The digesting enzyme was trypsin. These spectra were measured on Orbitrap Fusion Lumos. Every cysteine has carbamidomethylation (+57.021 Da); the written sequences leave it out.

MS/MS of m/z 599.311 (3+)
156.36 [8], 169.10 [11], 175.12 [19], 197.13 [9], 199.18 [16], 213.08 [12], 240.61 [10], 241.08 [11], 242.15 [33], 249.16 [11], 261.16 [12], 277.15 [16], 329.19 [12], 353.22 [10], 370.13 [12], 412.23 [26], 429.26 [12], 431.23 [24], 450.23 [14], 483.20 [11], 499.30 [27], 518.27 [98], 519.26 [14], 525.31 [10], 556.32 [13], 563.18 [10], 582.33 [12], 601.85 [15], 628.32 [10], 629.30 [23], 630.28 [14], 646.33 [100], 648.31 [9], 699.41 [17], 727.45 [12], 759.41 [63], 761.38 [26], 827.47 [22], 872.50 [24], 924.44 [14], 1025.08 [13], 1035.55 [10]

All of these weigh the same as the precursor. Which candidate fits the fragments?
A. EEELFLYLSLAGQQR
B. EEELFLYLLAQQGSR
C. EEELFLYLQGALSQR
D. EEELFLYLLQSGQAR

D
Compare the matched b and y ions: 7 for A, 7 for B, 6 for C and 9 for D.

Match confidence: 99%
Fragment assignments:
y6 646.33
y5 518.27
y7 759.41
int LQ 242.15
b6 761.38
y4 431.23
y8 872.50
y6-NH3 629.30
y1 175.12
int LY 277.15
b7 924.44
b5-H2O 630.28
b3-H2O 370.13
int LF 261.16
b4-H2O 483.20
b2-H2O 241.08
int LY-CO 249.16
y6-H2O 628.32
y9 1035.55